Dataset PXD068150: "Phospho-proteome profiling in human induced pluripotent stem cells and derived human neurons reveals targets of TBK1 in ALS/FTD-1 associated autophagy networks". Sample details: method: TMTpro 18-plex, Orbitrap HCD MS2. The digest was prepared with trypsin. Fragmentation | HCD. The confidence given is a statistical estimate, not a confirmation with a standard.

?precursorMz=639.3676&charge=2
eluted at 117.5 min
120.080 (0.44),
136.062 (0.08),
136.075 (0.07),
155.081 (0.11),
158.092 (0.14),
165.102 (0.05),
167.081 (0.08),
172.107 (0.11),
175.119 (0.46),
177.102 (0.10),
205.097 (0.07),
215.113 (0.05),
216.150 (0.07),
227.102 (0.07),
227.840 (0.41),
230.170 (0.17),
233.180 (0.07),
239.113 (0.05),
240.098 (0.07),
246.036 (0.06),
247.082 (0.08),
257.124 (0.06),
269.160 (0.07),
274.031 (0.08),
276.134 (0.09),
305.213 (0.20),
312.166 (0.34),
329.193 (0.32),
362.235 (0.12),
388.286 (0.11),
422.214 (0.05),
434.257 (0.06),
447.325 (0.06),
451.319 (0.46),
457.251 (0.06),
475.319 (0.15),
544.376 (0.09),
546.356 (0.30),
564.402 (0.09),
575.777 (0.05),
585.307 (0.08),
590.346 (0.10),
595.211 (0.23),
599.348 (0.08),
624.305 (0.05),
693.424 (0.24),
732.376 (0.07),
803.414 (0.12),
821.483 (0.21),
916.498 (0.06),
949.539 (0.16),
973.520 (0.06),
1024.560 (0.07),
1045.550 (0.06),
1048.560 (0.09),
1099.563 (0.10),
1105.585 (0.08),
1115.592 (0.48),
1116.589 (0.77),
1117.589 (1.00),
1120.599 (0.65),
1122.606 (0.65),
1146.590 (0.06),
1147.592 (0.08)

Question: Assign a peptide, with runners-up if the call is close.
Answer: {"[TMTpro]-GLAFQQPGR": "99%"}

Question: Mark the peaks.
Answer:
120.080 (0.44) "immonium F",
136.062 (0.08) "unknown",
136.075 (0.07) "unknown",
155.081 (0.11) "unknown",
158.092 (0.14) "y1-NH3",
165.102 (0.05) "unknown",
167.081 (0.08) "unknown",
172.107 (0.11) "unknown",
175.119 (0.46) "y1",
177.102 (0.10) "unknown",
205.097 (0.07) "unknown",
215.113 (0.05) "y2-NH3",
216.150 (0.07) "unknown",
227.102 (0.07) "unknown",
227.840 (0.41) "unknown",
230.170 (0.17) "unknown",
233.180 (0.07) "unknown",
239.113 (0.05) "unknown",
240.098 (0.07) "unknown",
246.036 (0.06) "unknown",
247.082 (0.08) "unknown",
257.124 (0.06) "unknown",
269.160 (0.07) "unknown",
274.031 (0.08) "unknown",
276.134 (0.09) "unknown",
305.213 (0.20) "tag ion",
312.166 (0.34) "y3-NH3",
329.193 (0.32) "y3",
362.235 (0.12) "b1",
388.286 (0.11) "unknown",
422.214 (0.05) "unknown",
434.257 (0.06) "unknown",
447.325 (0.06) "a2",
451.319 (0.46) "unknown",
457.251 (0.06) "y4",
475.319 (0.15) "b2",
544.376 (0.09) "unknown",
546.356 (0.30) "b3",
564.402 (0.09) "unknown",
575.777 (0.05) "unknown",
585.307 (0.08) "y5",
590.346 (0.10) "unknown",
595.211 (0.23) "unknown",
599.348 (0.08) "unknown",
624.305 (0.05) "unknown",
693.424 (0.24) "b4",
732.376 (0.07) "y6",
803.414 (0.12) "y7",
821.483 (0.21) "b5",
916.498 (0.06) "y8",
949.539 (0.16) "b6",
973.520 (0.06) "unknown",
1024.560 (0.07) "unknown",
1045.550 (0.06) "unknown",
1048.560 (0.09) "unknown",
1099.563 (0.10) "unknown",
1105.585 (0.08) "unknown",
1115.592 (0.48) "unknown",
1116.589 (0.77) "unknown",
1117.589 (1.00) "unknown",
1120.599 (0.65) "unknown",
1122.606 (0.65) "unknown",
1146.590 (0.06) "unknown",
1147.592 (0.08) "unknown"

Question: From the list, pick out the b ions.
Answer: b1, b2, b3, b4, b5 and b6.

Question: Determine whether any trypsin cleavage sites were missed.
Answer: There are none.